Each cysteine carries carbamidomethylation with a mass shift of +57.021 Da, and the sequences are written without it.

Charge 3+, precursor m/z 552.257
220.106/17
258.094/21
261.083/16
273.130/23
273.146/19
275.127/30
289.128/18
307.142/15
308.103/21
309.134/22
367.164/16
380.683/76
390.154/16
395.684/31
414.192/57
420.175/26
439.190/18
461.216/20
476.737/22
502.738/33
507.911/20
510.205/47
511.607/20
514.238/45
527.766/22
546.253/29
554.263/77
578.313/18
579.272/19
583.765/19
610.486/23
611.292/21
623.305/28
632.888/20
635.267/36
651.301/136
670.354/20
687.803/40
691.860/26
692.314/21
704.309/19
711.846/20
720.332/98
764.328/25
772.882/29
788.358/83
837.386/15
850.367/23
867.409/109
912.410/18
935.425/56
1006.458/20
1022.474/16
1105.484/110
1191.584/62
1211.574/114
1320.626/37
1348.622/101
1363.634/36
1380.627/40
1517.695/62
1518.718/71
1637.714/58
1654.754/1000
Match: HHYNVHFNGLECK 99%
Molecular formula: C73H103N23O20S; Matched intensity: 58%; Bonds covered: 6 of 12; From protein: Leucine-rich repeat-containing protein 17 (LRRC17, Q8N6Y2); Protein positions: 367-379; Measured neutral mass: 1653.749 Da
Fragment annotation: parent at 1654.754, b(5) at 651.301, y(7) at 867.409, b(11) at 1348.622, y(6) at 720.332, b(6) at 788.358, y(12) at 1517.695, b(7) at 935.425, int(HYNV) at 514.238, y(11) at 1380.627, a(11) at 1320.626, y(11)-NH3 at 1363.634, y(8)^2+ at 502.738, b(2) at 275.127, parent-H2O^3+ at 546.253, a(5) at 623.305, b(3)-H2O at 420.175, y(7)-NH3 at 850.367, y(2) at 307.142

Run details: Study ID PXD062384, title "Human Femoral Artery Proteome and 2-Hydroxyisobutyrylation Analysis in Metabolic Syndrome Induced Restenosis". The biological source of the sample is Homo sapiens. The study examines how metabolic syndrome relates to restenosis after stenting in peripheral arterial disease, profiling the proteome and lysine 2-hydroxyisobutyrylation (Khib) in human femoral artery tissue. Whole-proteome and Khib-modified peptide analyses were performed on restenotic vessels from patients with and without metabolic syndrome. Digest: trypsin. Mass spectrometer: timsTOF Pro. These are deconvoluted peaks, so an ion of higher charge, the precursor included, can appear at its 1+ m/z.